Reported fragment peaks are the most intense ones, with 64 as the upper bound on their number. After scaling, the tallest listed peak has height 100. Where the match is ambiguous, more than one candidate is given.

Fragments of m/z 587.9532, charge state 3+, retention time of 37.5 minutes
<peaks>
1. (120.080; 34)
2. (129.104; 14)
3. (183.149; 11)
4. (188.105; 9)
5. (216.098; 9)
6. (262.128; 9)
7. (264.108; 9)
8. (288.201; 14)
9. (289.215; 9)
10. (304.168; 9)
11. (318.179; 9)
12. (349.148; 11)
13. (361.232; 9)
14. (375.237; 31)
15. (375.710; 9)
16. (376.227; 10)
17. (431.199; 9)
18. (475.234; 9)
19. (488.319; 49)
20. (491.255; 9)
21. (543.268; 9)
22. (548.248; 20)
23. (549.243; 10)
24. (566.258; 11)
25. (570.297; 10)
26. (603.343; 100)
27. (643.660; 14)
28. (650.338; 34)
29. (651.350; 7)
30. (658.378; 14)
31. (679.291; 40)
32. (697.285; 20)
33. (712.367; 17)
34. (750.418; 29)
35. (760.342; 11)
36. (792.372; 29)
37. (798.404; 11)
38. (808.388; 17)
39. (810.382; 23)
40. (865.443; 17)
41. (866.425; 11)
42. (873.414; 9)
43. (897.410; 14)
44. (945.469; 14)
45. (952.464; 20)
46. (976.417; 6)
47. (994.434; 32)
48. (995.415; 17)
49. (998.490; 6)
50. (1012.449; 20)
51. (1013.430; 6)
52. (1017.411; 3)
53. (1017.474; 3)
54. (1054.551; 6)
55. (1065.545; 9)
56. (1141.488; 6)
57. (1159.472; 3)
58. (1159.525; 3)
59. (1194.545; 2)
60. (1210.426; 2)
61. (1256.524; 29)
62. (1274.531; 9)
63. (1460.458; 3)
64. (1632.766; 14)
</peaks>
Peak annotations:
288.201 y2 +LR
375.237 y3 +S
488.319 y4 +L
603.343 y5 +D
750.418 y6 +F
375.710 y6++
865.443 y7 +D
952.464 y8 +S
1065.545 y9 +L
566.258 b5
697.285 b6 +M
349.148 b6++
810.382 b7 +L
897.410 b8 +S
1012.449 b9 +D
1159.525 b10 +F
1274.531 b11 +D
808.388 y14-NH3++
548.248 b5-H2O
679.291 b6-H2O
792.372 b7-H2O
994.434 b9-H2O
1141.488 b10-H2O
1256.524 b11-H2O
120.080 immonium F
Suggested sequence: EEGHIMLSDFDLSLR
How sure: confident
Modifications: none
Calculated mass: 1760.8403 Da
Mass error: -1.5 ppm
Intensity explained: 61%
Backbone bonds with an ion: 9 of 14
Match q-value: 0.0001
Observed mass: 1760.838 Da

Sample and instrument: Source species: Actinidia chinensis. Extracellular vesicles (pollensomes) were isolated from the medium of kiwi pollen germinated in vitro and profiled by proteomics. The aim was to characterise the vesicle proteome and its markers such as ALIX homolog. Sample details: material: extracellular vesicles from pollen; treatment: germinated pollen; medium: germination medium (10% sucrose, boric acid, calcium nitrate). Cleaved with trypsin. The peptides were measured on TripleTOF 6600.